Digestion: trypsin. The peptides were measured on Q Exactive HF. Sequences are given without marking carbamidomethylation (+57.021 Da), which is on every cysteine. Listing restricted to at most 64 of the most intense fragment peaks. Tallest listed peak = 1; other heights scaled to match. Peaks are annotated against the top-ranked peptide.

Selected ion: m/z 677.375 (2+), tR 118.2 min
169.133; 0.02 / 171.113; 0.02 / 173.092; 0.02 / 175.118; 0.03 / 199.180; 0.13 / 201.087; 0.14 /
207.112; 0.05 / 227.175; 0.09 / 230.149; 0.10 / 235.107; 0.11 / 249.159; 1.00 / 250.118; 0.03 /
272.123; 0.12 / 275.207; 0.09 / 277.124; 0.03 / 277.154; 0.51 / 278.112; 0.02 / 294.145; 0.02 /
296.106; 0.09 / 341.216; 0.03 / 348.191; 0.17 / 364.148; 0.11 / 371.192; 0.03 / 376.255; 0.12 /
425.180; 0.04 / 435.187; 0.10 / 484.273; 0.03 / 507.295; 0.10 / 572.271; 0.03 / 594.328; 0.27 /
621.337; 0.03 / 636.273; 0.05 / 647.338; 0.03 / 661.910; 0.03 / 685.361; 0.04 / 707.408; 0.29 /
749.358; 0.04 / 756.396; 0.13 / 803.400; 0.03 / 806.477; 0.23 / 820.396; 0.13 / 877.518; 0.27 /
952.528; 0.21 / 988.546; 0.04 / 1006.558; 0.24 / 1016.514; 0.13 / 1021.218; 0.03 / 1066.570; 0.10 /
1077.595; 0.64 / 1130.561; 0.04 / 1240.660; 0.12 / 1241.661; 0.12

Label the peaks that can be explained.
y2+ +KK 275.207 | y3+ +T 376.255 | y4+ +M 507.295 | y5+ +S 594.328 | y6+ +L 707.408 | y7+ +V 806.477 | y8+ +A 877.518 | y9+ +E 1006.558 | y10+ +A 1077.595 | y11+ +Y 1240.660 | b2+ +IY 277.154 | b3+ +A 348.191 | b6+ +EAV 647.338 | y9-H2O+ 988.546 | a2+ 249.159 | internal AV 171.113 | internal AE-CO 173.092 | internal AE 201.087 | internal YA-CO 207.112 | internal TK 230.149 | internal YA 235.107 | internal AEA 272.123 | internal YAE 364.148 | internal AEAV 371.192 | internal YAEA 435.187 | y11+ M+1 1241.661

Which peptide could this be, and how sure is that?
IYAEAVLSMTKK - 99%

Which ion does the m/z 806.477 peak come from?
m/z 806.477 corresponds to y7+, i.e. the last 7 residues (VLSMTKK), charge 1+.

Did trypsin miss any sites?
Number missed: 1, directly after K11.